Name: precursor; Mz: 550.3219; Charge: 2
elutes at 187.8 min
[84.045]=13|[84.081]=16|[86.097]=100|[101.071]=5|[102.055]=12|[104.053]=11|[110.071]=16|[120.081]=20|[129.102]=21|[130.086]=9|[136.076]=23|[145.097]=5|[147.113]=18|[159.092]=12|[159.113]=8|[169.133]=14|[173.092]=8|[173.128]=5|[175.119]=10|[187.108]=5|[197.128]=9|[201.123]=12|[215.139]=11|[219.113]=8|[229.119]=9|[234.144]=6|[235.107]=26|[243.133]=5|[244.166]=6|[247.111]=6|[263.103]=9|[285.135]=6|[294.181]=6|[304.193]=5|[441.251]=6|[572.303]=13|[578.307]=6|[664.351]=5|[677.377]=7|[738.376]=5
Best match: ATLDIALGTPK
Estimated probability: 90%
Mods: none; Calculated monoisotopic mass: 1098.6285 Da; Precursor mass error: +0.7 ppm; Explained intensity: 37%; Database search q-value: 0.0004; Source protein: Nesprin-1 (SYNE1, U3E960); Taxon: Callithrix jacchus; Residues the ladder does not order: A1-T2, L3-T9
Assigned peaks: y1 147.113; y2 244.166; b2 173.092; y1-H2O 129.102; y1-NH3 130.086; a2 145.097; immonium K-NH3 84.081; immonium L/I 86.097

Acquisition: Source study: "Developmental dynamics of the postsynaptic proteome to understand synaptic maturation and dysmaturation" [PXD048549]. The study covers Callithrix jacchus and Mus musculus. Sample details: health: normal; time: adult; extract: postsynaptic density fraction. Proteolytic enzyme: trypsin. Tandem mass spectra were obtained on Q Exactive HF-X by means of HCD fragmentation.